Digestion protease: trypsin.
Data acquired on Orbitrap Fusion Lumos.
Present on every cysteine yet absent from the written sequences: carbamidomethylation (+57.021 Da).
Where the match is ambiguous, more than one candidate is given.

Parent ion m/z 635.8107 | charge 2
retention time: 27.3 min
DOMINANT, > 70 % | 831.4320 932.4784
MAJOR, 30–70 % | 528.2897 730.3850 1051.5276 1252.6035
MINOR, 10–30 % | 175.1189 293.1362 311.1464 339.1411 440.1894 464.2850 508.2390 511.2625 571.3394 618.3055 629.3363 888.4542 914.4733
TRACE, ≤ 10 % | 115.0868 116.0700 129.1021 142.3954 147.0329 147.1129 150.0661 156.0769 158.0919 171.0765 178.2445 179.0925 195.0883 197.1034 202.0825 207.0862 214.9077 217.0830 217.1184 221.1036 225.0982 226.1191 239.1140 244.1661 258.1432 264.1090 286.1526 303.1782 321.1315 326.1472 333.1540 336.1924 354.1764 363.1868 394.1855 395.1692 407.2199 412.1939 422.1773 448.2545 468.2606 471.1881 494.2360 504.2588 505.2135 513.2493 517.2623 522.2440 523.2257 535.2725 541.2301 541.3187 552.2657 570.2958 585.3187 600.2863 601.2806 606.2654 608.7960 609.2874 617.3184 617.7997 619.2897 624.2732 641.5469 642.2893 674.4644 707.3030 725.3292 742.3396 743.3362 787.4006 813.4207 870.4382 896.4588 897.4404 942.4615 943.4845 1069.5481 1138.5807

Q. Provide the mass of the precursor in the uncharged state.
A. M = (m/z − 1.00728) × 2 = 1269.607 Da.

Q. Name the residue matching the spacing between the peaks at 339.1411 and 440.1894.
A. A gap of 101.0483 fits threonine (T), residue mass 101.0477.

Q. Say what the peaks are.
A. y1 +R = 175.1189, y2 +Q = 303.1782, y4 +PQ = 528.2897, y5 +T = 629.3363, y6 +T = 730.3850, y7 +T = 831.4320, y8 +T = 932.4784, y9 +H = 1069.5481, y9²⁺ = 535.2725, b3 +GGS = 202.0825, b4 +H = 339.1411, b5 +T = 440.1894, b7 +TT = 642.2893, b8 +T = 743.3362, y1-NH3 = 158.0919, y2-NH3 = 286.1526, y4-NH3 = 511.2625, y7-H2O = 813.4207, y8-H2O = 914.4733, y9-H2O = 1051.5276, b4-H2O = 321.1315, b5-H2O = 422.1773, b6-H2O = 523.2257, b7-H2O = 624.2732, b8-H2O = 725.3292, a4 = 311.1464, a5 = 412.1939, internal-SH-CO = 197.1034, internal-SH-H2O = 207.0862, internal-HT-H2O = 221.1036, internal-SH = 225.0982, internal-PQ = 226.1191, internal-HT = 239.1140, internal-SHT = 326.1472, internal-PQQ = 354.1764

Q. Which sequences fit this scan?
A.
* GGSHTTTTPQQR: 99%